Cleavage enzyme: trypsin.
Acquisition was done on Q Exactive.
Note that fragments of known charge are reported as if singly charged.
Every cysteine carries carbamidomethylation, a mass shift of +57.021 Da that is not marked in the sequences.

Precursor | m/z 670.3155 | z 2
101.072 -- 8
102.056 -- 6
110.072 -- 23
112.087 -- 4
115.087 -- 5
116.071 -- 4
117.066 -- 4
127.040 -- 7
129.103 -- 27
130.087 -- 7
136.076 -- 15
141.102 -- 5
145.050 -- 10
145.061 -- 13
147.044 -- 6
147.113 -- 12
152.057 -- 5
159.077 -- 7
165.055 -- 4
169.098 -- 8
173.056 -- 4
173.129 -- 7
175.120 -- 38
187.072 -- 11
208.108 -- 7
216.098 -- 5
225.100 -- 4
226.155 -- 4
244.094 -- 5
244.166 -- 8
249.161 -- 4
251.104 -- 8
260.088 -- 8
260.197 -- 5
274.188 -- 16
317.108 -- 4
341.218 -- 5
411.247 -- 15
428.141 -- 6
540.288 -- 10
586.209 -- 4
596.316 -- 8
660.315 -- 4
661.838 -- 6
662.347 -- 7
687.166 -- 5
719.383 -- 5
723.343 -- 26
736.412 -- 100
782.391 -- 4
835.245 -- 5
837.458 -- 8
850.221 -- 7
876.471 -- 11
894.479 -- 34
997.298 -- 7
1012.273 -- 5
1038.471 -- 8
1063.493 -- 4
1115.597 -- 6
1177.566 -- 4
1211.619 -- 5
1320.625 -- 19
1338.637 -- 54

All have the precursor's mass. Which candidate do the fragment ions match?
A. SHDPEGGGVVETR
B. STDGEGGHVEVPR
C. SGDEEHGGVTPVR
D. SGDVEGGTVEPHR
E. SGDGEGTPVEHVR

Choose E, SGDGEGTPVEHVR.

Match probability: 99%
Interpreted peaks: imm E (102.06) | imm H (110.07) | imm R-NH3 (112.09) | a2 (117.07) | b2 (145.06) | int. GT (159.08) | int. GD (173.06) | y1 (175.12) | int. GE (187.07) | int. GEG (244.09) | b3 (260.09) | y2 (274.19) | b4 (317.11) | y3 (411.25) | b5-H2O (428.14) | y4 (540.29) | b7-H2O (586.21) | y6-NH3 (719.38) | y6 (736.41) | y7 (837.46) | y8-H2O (876.47) | y8 (894.48) | y11-H2O (1177.57)